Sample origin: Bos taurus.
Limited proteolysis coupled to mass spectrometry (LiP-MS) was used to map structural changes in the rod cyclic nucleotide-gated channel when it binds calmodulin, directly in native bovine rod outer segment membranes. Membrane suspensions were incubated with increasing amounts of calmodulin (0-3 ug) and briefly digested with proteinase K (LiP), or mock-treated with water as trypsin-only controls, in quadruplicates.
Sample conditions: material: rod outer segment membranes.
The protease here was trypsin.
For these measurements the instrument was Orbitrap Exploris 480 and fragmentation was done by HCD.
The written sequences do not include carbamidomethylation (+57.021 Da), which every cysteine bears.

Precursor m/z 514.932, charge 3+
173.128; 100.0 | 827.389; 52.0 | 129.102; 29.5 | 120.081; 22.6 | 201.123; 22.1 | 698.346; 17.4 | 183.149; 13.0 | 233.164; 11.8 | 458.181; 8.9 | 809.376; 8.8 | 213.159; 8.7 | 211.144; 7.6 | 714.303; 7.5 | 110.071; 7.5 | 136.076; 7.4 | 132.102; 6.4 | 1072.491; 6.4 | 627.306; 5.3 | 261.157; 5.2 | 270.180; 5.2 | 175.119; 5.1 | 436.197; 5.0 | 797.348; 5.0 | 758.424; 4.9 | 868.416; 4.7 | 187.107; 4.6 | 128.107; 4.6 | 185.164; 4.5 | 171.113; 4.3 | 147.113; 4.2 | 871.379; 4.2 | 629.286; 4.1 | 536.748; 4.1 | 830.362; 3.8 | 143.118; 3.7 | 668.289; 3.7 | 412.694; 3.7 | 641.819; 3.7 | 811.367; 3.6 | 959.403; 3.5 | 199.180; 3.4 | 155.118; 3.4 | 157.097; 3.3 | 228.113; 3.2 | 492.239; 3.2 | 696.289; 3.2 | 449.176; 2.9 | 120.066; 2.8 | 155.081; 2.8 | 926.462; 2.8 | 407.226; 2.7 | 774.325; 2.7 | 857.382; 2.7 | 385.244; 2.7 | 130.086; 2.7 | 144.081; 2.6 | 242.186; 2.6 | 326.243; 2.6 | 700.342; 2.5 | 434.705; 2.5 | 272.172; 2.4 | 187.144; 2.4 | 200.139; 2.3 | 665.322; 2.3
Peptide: IFPLLEDHTSENK - 85% / none of these - 15%
Formula: C69H107N17O23
Calculated mass: 1541.7726 Da
Explained intensity: 21%
Cleavages seen: 6 of 12
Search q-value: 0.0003
Source protein: Reticulon (RTN4, F1N405)
Organism: Bos taurus
Fragment ions:
173.128; 100.0 (unassigned) | 827.389; 52.0 (unassigned) | 129.102; 29.5 (y1-H2O+) | 120.081; 22.6 (Imm-F) | 201.123; 22.1 (unassigned) | 698.346; 17.4 (unassigned) | 183.149; 13.0 (unassigned) | 233.164; 11.8 (a2+) | 458.181; 8.9 (unassigned) | 809.376; 8.8 (unassigned) | 213.159; 8.7 (unassigned) | 211.144; 7.6 (unassigned) | 714.303; 7.5 (unassigned) | 110.071; 7.5 (Imm-H) | 136.076; 7.4 (unassigned) | 132.102; 6.4 (unassigned) | 1072.491; 6.4 (y9+) | 627.306; 5.3 (unassigned) | 261.157; 5.2 (b2+) | 270.180; 5.2 (unassigned) | 175.119; 5.1 (unassigned) | 436.197; 5.0 (unassigned) | 797.348; 5.0 (unassigned) | 758.424; 4.9 (unassigned) | 868.416; 4.7 (unassigned) | 187.107; 4.6 (unassigned) | 128.107; 4.6 (unassigned) | 185.164; 4.5 (unassigned) | 171.113; 4.3 (unassigned) | 147.113; 4.2 (y1+) | 871.379; 4.2 (unassigned) | 629.286; 4.1 (unassigned) | 536.748; 4.1 (y9++) | 830.362; 3.8 (y7+) | 143.118; 3.7 (unassigned) | 668.289; 3.7 (unassigned) | 412.694; 3.7 (unassigned) | 641.819; 3.7 (b11++) | 811.367; 3.6 (unassigned) | 959.403; 3.5 (y8+) | 199.180; 3.4 (unassigned) | 155.118; 3.4 (unassigned) | 157.097; 3.3 (unassigned) | 228.113; 3.2 (unassigned) | 492.239; 3.2 (unassigned) | 696.289; 3.2 (unassigned) | 449.176; 2.9 (unassigned) | 120.066; 2.8 (unassigned) | 155.081; 2.8 (unassigned) | 926.462; 2.8 (unassigned) | 407.226; 2.7 (unassigned) | 774.325; 2.7 (unassigned) | 857.382; 2.7 (unassigned) | 385.244; 2.7 (unassigned) | 130.086; 2.7 (y1-NH3+) | 144.081; 2.6 (unassigned) | 242.186; 2.6 (unassigned) | 326.243; 2.6 (unassigned) | 700.342; 2.5 (unassigned) | 434.705; 2.5 (unassigned) | 272.172; 2.4 (unassigned) | 187.144; 2.4 (unassigned) | 200.139; 2.3 (unassigned) | 665.322; 2.3 (unassigned)